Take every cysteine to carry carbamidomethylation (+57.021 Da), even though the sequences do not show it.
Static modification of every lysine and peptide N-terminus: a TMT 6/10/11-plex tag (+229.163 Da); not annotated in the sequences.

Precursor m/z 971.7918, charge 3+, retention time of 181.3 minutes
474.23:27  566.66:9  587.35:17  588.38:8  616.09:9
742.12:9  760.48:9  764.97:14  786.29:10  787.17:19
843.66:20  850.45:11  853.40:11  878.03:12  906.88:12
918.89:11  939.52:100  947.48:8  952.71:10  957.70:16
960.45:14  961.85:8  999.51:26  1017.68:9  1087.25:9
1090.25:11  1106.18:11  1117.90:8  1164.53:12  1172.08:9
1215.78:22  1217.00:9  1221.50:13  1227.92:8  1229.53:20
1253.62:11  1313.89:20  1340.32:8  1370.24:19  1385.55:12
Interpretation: LQTISNLSENQAS(+79.97)EEEDELGELR (medium)
Observed mass: 2912.354 Da
Ion assignments: y4 (474.23), y5 (587.35), y5+i (588.38), b12^2 (764.97), precursor-98^3 (939.52), y8 (960.45), b7 (999.51), b9 (1215.78), b21^2 (1313.89), b22^2 (1370.24), y11 (1385.55)

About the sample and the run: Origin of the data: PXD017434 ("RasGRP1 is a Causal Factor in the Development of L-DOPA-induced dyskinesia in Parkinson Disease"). The sample analysed here came from Mus musculus. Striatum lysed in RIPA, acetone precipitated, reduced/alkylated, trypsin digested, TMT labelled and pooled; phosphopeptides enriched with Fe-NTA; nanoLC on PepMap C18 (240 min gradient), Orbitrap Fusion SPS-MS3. The digest was prepared with trypsin. Instrument: Orbitrap Fusion; fragmentation: CID. Low-resolution MS/MS; allow 0.5 m/z on fragment masses.